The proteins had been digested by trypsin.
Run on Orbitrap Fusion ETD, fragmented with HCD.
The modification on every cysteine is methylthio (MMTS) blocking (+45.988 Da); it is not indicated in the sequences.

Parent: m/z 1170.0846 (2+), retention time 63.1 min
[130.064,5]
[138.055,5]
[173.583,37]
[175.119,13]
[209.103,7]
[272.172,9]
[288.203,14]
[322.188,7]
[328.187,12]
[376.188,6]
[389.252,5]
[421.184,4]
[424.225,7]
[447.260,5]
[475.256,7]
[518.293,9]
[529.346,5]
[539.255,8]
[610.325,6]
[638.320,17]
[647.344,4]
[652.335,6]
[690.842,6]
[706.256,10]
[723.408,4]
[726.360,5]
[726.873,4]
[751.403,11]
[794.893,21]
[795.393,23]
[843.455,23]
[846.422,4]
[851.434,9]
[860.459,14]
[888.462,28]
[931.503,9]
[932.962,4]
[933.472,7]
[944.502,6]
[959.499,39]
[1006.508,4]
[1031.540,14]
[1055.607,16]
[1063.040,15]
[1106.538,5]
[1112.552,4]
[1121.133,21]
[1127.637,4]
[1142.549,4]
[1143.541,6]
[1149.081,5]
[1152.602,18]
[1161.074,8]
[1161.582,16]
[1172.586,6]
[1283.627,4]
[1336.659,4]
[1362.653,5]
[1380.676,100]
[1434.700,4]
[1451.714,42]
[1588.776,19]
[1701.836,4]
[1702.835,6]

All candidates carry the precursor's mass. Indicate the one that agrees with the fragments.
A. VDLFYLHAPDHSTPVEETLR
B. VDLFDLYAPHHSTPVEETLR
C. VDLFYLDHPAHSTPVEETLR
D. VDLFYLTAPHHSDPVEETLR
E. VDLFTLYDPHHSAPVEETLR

Select A (VDLFYLHAPDHSTPVEETLR). Matching b and y ions: 25 for A, 13 for B, 20 for C, 17 for D and 12 for E.

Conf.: high, 99%
Fragment ions:
mz,ion
175.119,y1
209.103,internal HA
288.203,y2
322.188,internal LHA
328.187,b3
376.188,internal DLF
389.252,y3
421.184,internal HAPD
424.225,internal LFY
447.260,a4
475.256,b4
518.293,y4
610.325,a5
638.320,b5
647.344,y5
690.842,y12(2+)
723.408,a6
726.360,y13(2+)
751.403,b6
794.893,y14(2+)
795.393,y14(2+)+i
843.455,y7
851.434,y15(2+)
888.462,b7
931.503,a8
932.962,y16(2+)
944.502,y8
959.499,b8
1006.508,y17(2+)
1031.540,y9
1063.040,y18(2+)
1161.074,p-H2O(2+)
1161.582,p-NH3(2+)
1283.627,y11
1362.653,y12-H2O
1380.676,y12
1434.700,y13-NH3
1451.714,y13
1588.776,y14